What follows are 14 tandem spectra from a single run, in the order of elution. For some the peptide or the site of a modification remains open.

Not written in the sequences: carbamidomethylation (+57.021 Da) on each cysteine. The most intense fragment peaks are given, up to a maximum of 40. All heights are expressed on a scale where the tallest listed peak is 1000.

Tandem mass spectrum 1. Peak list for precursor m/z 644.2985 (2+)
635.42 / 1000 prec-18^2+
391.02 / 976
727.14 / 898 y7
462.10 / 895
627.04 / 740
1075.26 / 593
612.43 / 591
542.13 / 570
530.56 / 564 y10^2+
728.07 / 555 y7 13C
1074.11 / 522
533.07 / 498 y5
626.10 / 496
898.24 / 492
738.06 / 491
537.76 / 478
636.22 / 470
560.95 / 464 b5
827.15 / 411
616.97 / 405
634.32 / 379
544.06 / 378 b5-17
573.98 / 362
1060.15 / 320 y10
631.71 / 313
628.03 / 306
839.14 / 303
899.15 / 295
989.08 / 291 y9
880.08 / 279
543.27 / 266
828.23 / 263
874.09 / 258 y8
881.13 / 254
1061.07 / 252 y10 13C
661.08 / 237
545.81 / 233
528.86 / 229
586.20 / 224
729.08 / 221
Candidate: NLADM(+15.99)PPDEAAK [fairly high]
Molecular formula: C53H86N14O21S
Share of listed intensity explained: 31%
Order taken from the database: N1-L2, D8-K12

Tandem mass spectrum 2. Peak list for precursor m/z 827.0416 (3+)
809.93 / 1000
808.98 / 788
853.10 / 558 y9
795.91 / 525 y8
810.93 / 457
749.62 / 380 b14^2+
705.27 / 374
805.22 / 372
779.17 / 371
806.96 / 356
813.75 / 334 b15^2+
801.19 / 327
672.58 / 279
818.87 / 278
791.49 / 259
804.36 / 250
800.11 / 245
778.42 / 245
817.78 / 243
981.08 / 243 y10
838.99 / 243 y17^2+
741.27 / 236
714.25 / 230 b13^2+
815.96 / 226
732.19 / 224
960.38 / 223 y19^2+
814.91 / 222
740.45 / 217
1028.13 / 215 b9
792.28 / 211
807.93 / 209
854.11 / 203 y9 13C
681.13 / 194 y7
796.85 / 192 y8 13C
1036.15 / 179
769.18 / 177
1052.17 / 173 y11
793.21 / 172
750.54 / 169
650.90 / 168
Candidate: EEDGESRPQASQLAQGDGSFGASR [fairly high]
Molecular formula: C99H155N33O42
Share of listed intensity explained: 31%
Order taken from the database: E1-E5, S6-R7, P8-Q9, A10-L13, G18-R24

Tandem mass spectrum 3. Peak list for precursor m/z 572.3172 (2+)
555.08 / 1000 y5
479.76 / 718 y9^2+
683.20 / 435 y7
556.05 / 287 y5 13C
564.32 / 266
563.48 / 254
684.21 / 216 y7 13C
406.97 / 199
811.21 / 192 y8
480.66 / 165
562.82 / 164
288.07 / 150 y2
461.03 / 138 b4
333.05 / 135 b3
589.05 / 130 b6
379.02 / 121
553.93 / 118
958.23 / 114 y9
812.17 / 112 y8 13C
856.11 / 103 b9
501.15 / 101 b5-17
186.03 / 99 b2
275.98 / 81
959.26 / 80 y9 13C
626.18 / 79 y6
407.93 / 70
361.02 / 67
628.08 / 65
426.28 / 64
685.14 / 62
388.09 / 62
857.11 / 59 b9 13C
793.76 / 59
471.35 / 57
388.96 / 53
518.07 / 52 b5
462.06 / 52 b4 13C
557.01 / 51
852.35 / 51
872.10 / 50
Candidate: GQFQGAPAVIR [high]
Molecular formula: C51H82N16O14
Share of listed intensity explained: 67%
Order taken from the database: G1-Q2, P7-V9, I10-R11

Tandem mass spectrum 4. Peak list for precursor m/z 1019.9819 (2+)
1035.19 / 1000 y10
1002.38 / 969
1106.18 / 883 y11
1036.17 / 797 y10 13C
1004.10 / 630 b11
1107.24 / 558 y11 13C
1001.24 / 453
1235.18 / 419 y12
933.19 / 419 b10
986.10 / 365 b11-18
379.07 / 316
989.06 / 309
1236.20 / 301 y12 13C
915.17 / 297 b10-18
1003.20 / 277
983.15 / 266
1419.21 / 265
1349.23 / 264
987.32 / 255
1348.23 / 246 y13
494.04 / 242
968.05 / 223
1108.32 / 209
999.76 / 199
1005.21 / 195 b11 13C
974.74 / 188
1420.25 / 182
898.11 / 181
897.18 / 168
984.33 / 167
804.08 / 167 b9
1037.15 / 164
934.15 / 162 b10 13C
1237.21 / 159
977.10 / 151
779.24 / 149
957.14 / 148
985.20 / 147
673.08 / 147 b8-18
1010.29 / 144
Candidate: SDSTTGAALEAPNTGGVSEFK [low]

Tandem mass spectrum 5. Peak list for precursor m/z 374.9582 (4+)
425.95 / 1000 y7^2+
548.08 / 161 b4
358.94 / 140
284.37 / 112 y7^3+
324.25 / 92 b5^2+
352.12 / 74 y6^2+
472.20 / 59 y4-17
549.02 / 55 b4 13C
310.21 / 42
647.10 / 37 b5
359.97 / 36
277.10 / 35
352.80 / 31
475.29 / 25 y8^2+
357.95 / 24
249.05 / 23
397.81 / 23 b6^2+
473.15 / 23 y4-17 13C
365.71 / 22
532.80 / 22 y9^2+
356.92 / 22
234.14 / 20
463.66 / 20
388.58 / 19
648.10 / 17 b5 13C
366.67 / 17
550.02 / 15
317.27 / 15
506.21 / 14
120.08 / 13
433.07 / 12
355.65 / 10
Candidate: RFEDVFVDTLKK [fairly high]
Molecular formula: C69H109N17O20
Share of listed intensity explained: 76%
Order taken from the database: R1-E3, V7-K12

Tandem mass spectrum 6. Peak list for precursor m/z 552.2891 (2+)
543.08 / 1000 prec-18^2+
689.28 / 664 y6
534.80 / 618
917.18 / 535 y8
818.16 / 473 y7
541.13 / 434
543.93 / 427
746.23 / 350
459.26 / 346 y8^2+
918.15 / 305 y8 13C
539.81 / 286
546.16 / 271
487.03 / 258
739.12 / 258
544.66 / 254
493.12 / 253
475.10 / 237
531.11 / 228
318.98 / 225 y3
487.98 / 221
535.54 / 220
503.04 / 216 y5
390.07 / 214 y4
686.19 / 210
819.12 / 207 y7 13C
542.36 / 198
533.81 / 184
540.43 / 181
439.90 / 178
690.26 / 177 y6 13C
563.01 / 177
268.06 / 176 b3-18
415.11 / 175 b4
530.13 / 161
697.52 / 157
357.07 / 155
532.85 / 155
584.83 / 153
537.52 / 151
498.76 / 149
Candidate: VSVEWLAGDK [high]
Molecular formula: C50H78N12O16
Share of listed intensity explained: 42%
Order taken from the database: V1-S2, G8-K10

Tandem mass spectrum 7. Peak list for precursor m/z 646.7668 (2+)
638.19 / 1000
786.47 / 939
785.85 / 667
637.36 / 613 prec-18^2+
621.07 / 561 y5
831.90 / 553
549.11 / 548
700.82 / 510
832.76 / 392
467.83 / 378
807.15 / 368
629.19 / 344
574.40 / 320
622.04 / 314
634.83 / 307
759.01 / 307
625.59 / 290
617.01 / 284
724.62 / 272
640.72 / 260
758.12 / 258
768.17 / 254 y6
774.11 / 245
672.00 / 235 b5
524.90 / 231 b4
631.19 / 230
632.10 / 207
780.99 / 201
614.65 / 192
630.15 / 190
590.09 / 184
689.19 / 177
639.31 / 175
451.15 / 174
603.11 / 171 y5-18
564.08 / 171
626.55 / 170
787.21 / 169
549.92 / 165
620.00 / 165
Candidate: M(+15.99)DDFFPYADR [low]

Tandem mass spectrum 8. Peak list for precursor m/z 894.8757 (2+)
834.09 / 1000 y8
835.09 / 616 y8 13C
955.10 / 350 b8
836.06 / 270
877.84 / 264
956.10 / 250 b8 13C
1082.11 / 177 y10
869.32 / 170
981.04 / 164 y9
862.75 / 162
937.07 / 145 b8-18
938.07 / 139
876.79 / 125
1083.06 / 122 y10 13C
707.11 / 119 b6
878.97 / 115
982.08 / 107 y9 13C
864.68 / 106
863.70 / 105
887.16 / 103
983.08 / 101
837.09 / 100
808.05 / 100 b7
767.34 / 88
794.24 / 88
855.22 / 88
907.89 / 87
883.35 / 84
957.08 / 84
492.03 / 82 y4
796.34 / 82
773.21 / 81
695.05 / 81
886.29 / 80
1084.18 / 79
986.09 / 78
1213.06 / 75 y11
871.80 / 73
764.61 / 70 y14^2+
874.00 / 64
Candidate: LFEDAMTM(+15.99)PGGMGEMR [fairly high]
Molecular formula: C73H117N19O25S4
Share of listed intensity explained: 54%
Order taken from the database: L1-F2, E3-A5, P9-M12, G13-R16

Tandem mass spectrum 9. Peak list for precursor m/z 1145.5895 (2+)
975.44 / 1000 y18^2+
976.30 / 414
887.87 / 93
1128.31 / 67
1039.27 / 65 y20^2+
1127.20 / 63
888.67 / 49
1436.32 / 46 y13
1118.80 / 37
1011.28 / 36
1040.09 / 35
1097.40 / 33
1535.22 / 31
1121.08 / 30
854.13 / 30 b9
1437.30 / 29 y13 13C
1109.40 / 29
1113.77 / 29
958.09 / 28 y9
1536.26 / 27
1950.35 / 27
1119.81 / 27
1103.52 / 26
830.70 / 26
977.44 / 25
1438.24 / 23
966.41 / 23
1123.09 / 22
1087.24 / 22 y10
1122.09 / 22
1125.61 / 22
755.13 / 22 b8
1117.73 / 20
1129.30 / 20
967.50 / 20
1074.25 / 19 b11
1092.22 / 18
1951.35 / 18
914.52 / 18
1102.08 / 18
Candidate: LVGAPPGYVGYEEGGQLTEVVR [fairly high]
Molecular formula: C103H160N26O33
Share of listed intensity explained: 48%
Order taken from the database: L1-V2, G3-A4, P5-Y8, G10-Y11, G14-R22

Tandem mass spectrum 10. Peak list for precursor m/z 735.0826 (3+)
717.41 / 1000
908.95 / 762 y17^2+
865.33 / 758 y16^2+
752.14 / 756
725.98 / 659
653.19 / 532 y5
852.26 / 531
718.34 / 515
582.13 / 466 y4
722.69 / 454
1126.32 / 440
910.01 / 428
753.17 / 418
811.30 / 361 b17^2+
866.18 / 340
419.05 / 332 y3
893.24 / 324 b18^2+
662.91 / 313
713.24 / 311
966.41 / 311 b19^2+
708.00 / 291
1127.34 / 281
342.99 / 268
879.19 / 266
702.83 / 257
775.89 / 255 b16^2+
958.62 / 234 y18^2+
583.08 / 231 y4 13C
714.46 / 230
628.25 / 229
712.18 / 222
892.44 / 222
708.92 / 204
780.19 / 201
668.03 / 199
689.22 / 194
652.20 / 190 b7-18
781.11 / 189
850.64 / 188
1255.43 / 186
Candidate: GVMVSPVLKPGVVSVTAYFPR [fairly high]
Molecular formula: C103H167N25O26S
Share of listed intensity explained: 33%
Order taken from the database: G1-M3, P6-T16, P20-R21

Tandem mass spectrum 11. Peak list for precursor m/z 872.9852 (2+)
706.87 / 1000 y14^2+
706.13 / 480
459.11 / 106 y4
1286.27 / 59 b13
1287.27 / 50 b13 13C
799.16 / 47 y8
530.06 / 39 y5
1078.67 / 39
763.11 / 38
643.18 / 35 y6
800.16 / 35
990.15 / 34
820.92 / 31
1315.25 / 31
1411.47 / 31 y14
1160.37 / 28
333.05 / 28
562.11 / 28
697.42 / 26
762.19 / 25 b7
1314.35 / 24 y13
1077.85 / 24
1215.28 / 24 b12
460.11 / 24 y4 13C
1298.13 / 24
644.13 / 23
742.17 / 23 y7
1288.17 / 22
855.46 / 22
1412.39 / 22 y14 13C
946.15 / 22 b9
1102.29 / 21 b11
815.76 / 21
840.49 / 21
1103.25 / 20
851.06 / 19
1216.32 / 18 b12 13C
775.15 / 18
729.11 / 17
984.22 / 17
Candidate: YGLPPSFLAGVLAPSQK [high]
Molecular formula: C83H129N19O22
Share of listed intensity explained: 60%
Order taken from the database: Y1-L3, P5-F7, L8-A9, P14-K17

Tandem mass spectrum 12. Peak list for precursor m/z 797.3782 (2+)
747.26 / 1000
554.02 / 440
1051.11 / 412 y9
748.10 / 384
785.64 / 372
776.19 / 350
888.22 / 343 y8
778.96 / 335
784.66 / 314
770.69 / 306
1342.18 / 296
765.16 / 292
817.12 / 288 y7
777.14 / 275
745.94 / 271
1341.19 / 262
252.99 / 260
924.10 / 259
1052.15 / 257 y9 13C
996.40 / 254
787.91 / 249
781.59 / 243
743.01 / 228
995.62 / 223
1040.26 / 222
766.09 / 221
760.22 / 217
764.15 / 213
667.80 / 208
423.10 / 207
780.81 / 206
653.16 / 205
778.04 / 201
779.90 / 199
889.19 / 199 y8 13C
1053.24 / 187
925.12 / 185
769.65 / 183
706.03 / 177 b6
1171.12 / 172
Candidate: AWGDIYADLDDLAR [low]

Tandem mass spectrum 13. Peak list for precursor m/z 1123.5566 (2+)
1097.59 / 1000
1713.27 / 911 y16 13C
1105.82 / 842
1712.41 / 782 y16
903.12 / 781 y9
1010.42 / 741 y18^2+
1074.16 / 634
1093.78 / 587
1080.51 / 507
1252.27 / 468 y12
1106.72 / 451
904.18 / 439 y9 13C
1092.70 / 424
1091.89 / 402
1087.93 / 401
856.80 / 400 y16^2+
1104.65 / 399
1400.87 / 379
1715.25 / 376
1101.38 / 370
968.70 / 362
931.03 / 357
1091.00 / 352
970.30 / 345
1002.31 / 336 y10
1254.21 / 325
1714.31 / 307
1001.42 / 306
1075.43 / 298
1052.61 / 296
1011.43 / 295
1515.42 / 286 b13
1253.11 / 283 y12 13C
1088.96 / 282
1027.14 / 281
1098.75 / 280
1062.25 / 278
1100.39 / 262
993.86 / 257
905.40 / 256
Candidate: LLCFPESFSYVGDLLGDSVK [fairly high]
Molecular formula: C103H156N22O32S
Share of listed intensity explained: 31%
Order taken from the database: C3-F4, P5-F8, S9-Y10, G12-D13, L14-K20

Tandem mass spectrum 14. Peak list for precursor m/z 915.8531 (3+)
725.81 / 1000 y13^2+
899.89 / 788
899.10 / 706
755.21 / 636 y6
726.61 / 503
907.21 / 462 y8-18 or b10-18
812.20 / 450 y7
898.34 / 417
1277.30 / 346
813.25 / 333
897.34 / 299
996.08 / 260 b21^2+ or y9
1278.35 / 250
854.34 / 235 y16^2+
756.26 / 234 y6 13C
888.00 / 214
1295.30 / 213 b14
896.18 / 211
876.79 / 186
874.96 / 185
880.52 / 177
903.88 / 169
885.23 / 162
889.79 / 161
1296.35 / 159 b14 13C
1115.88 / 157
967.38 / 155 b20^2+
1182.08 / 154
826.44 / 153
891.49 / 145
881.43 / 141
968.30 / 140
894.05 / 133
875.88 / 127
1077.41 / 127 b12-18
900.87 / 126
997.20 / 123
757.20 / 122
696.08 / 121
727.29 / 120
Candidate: SIPALASGEVLGSLPPIFAIGPLCPLR [low]

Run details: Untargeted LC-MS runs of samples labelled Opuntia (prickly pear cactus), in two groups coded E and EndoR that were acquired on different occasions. Proteins were proteolysed with trypsin. Tandem mass spectra were obtained by CID. Fragment m/z values are accurate only to about 0.5.